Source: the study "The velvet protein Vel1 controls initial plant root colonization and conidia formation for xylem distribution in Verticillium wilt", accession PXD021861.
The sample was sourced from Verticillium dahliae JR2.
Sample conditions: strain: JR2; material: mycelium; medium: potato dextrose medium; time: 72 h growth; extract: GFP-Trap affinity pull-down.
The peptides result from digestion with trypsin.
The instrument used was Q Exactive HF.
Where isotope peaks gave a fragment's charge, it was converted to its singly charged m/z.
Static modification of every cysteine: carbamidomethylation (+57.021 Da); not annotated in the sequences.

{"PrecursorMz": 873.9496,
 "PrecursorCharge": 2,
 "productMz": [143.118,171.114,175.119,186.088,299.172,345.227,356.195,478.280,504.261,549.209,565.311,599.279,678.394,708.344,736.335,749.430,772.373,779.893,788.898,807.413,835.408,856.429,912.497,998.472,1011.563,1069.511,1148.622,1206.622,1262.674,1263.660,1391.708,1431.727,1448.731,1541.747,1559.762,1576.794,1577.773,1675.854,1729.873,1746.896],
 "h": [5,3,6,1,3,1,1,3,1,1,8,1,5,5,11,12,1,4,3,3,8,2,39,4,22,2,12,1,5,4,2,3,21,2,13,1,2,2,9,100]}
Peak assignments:
p: 1746.896
y8: 912.497
y9: 1011.563
y13: 1448.731
y14-NH3: 1559.762
y10: 1148.622
y7: 749.430
b7: 736.335
b8: 835.408
y5: 565.311
y1: 175.119
y11: 1262.674
y6: 678.394
a7: 708.344
a2: 143.118
b9: 998.472
y14-H2O²⁺: 779.893
y4: 478.280
y14²⁺: 788.898
a8: 807.413
b3: 299.172
b2: 171.114
b10: 1069.511
y15: 1675.854
y12: 1391.708
y14: 1576.794
b6: 599.279
b4: 356.195
internal QG: 186.088
Hits:
* AVQGENHVYALSGFVR (secure)
PTMs: none | Explained intensity: 91% | Bonds covered: 13 of 15 | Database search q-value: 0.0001 | Stretches of unproven order: G13-V15